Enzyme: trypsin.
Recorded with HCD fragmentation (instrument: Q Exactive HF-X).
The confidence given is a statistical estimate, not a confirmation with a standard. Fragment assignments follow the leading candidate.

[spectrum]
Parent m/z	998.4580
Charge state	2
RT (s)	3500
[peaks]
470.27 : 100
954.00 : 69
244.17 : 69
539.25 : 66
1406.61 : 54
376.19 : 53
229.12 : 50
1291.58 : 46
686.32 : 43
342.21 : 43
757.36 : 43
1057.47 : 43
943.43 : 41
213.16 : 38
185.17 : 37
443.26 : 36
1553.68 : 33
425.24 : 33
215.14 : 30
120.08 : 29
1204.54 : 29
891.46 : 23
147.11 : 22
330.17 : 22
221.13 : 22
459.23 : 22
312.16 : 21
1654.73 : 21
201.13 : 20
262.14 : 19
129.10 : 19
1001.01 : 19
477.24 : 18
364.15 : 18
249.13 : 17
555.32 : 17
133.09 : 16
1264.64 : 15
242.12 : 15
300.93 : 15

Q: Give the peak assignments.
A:
y1+ +K: 147.11
y2+ +D: 262.14
y3+ +N: 376.19
y4+ +Y: 539.25
y5+ +F: 686.32
y6+ +A: 757.36
y8+ +GE: 943.43
y9+ +N: 1057.47
y10+ +F: 1204.54
y11+ +S: 1291.58
y12+ +D: 1406.61
y13+ +F: 1553.68
y14+ +T: 1654.73
b2+ +LD: 229.12
b3+ +I: 342.21
b4+ +T: 443.26
y1-H2O+: 129.10
b4-H2O+: 425.24
a2+: 201.13
internal IT: 215.14
internal TF-CO: 221.13
internal TF: 249.13
internal DIT-H2O: 312.16
internal DIT: 330.17
internal TFD: 364.15
internal DITF: 477.24
immonium F: 120.08

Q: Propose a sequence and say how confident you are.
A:
* LDITFDSFNGEAFYNDK [90%]